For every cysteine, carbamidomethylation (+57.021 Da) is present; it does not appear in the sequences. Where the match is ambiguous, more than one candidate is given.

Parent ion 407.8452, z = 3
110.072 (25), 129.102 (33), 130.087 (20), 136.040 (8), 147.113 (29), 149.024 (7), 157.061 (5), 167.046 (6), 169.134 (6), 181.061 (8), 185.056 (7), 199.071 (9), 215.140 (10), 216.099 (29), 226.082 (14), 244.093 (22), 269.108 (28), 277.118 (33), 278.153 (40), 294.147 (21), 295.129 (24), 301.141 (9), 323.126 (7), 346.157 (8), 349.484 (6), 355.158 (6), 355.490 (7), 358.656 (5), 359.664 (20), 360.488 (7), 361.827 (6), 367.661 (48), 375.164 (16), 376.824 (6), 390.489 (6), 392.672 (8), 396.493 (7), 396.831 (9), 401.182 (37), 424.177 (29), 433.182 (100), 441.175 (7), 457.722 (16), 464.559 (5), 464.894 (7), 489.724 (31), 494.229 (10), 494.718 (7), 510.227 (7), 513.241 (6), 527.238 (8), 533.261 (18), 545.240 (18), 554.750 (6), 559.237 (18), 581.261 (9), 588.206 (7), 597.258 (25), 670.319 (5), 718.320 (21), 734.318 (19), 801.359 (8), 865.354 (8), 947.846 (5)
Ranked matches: {"NEIM[+15.9949]HSSEMK": "about even", "NEIMHSSEM[+15.9949]K": "about even"}
Same sequence; the site is what is uncertain.
Source protein: Uncharacterized protein CXorf38 (CXorf38, Q8TB03); Position in protein: 163-172; Species: Homo sapiens; Observed mass: 1220.514 Da
Explained peaks, assuming the first: y7++ 433.182, y2 278.153, y7-CH4SO++ 401.182, y1-H2O 129.102, y8++ 489.724, a2 216.099, y7-H2O++ 424.177, y1 147.113, imm. H 110.072, b2 244.093, y6 718.320, y6++ 359.664, y1-NH3 130.087, y9-H2O++ 545.240, y8-CH4SO++ 457.722, b2-H2O 226.082, y4 494.229, y5 581.261, y7-CH4SO 801.359, y7 865.354, int. HSSE 441.175

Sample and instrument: Sampled organism(s): Homo sapiens. Peptides were generated by digestion with trypsin. Tandem mass spectra were obtained by HCD.